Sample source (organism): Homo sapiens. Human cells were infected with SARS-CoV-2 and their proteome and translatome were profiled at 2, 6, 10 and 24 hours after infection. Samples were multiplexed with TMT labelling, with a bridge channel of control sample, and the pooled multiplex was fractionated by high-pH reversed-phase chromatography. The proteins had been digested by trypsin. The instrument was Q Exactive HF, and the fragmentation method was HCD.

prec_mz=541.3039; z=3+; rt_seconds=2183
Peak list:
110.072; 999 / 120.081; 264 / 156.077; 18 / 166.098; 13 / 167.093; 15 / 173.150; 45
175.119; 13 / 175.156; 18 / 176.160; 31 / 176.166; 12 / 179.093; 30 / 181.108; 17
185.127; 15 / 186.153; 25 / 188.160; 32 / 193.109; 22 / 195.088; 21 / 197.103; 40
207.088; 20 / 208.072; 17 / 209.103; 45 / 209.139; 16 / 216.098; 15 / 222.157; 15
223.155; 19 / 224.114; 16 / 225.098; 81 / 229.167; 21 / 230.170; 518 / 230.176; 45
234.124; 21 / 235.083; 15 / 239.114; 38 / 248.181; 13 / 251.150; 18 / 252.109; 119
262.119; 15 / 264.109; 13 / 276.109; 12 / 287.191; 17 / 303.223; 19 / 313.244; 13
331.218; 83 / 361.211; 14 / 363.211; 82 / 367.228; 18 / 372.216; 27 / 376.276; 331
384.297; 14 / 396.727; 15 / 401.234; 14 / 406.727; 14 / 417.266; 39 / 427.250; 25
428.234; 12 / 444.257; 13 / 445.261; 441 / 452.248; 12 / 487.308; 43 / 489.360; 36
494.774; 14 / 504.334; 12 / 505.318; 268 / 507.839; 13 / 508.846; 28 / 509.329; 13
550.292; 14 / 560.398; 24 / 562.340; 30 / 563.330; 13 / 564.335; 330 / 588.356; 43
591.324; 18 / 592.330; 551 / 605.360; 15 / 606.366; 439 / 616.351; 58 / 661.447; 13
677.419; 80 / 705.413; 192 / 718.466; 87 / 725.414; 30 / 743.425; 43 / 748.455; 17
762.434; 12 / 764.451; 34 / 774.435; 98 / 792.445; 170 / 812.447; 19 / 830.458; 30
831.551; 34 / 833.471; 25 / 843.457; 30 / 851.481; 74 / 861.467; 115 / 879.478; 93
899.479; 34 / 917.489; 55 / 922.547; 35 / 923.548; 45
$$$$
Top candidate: (tmt)-TNFISSHTEK(tmt) (99%)
Modified residues: a TMT 6/10/11-plex tag on the N-terminus and a TMT 6/10/11-plex tag on K10
Bond coverage: 9 of 9
Organism: Homo sapiens
Measured neutral mass: 1620.890 Da
Order taken from the database: none
Fragment annotation: immonium H 110.072; immonium F 120.081; int(SH-CO) 197.103; int(SH-H2O) 207.088; int(SH) 225.098; cleaved tag 230.170; int(NF-CO) 234.124; int(HT) 239.114; int(NF) 262.119; a1 303.223; b1 331.218; y4-H2O^2+ 363.211; y4^2+ 372.216; y1 376.276; y5-H2O^2+ 406.727; a2 417.266; b2-H2O 427.250; b2-NH3 428.234; b2 445.261; y2-H2O 487.308; y2 505.318; b8-H2O^2+ 550.292; a3 564.335; y3-H2O 588.356; b3 592.330; y3 606.366; a4 677.419; b4 705.413; y4-H2O 725.414; y4 743.425; a5 764.451; b5-H2O 774.435; b5 792.445; y5-H2O 812.447; y5 830.458; a6 851.481; b6-H2O 861.467; b6 879.478; y6-H2O 899.479; y6 917.489